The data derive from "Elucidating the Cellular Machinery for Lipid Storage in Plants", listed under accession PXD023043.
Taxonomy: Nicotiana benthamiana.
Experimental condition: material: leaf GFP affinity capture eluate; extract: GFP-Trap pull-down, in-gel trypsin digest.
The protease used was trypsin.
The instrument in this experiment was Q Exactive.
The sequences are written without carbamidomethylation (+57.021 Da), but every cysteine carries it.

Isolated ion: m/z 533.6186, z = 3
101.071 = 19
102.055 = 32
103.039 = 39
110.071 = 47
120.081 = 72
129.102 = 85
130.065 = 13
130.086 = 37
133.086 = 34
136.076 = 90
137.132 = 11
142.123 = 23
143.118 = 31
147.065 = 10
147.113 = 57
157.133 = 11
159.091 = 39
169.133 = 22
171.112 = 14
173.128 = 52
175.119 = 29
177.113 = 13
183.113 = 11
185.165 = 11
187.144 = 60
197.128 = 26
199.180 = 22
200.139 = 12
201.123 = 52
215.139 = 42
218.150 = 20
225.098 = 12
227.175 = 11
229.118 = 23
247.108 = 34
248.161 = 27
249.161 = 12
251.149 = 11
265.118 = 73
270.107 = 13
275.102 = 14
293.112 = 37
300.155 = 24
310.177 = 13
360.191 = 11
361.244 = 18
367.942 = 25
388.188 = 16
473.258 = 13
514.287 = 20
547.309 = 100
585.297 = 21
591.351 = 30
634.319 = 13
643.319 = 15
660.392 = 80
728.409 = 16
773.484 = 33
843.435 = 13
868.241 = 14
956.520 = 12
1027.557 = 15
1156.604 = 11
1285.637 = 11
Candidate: ITVEEALDHPYLAK
Confidence: 0.99
Mods: none
Bonds covered: 10 of 13
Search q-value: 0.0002
Peaks accounted for: 102.055 = Imm-E | 110.071 = Imm-H | 129.102 = y1-H2O | 130.086 = y1-NH3 | 136.076 = Imm-Y | 147.113 = y1 | 187.144 = a2 | 197.128 = b2-H2O | 200.139 = y2-H2O | 201.123 = y2-NH3 | 215.139 = b2 | 218.150 = y2 | 300.155 = int(ALD) | 514.287 = y9 2+ | 591.351 = y5 | 634.319 = y11-H2O 2+ | 728.409 = y6 | 843.435 = y7 | 956.520 = y8 | 1027.557 = y9 | 1156.604 = y10 | 1285.637 = y11